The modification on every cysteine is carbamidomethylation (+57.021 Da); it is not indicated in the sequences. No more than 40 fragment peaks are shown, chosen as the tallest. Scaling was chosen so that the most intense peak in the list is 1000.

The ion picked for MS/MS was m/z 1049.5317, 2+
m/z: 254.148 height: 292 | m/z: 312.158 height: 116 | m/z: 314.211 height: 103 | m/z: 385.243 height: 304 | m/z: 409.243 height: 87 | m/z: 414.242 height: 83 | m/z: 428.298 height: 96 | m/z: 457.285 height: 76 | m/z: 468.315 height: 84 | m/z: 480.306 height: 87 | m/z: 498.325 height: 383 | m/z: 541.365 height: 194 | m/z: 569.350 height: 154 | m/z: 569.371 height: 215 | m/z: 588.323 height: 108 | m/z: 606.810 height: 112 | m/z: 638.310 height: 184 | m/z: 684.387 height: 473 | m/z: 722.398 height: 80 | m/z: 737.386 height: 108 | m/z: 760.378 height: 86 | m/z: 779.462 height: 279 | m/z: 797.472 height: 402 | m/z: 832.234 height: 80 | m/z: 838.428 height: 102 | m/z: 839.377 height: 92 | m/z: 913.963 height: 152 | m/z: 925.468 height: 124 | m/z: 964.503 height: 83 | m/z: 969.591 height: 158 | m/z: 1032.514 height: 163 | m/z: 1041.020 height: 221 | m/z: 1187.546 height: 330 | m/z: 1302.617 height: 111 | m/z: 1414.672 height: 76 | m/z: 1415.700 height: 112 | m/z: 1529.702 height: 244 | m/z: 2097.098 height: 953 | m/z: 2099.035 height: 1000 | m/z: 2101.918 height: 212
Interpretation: ATVLLADINDFSTVNDVYK
Confidence in the match: very high
Other possibilities: none close
Error: -6.7 ppm
Bond coverage: 12 of 18
Species: Bos taurus
Order not fixed by the main ion series: A1-V3, D10-F11, N15-D16, V17-K19
Labelled peaks: 254.148 [b3-H2O], 385.243 [b4], 409.243 [y3], 498.325 [b5], 541.365 [a6], 569.371 [b6], 638.310 [y5], 684.387 [b7], 737.386 [y6], 779.462 [b8-H2O], 797.472 [b8], 838.428 [y7], 913.963 [y16++], 925.468 [y8], 1041.020 [precursor-NH3++], 1187.546 [y10], 1414.672 [y12], 1529.702 [y13]

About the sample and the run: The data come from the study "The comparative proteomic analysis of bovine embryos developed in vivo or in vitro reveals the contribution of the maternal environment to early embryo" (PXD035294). The origin of the sample is Bos taurus. Sample conditions: material: pool of 4 embryos; time: 8-12 cell stage. enzyme=trypsin. Instrument of acquisition: timsTOF.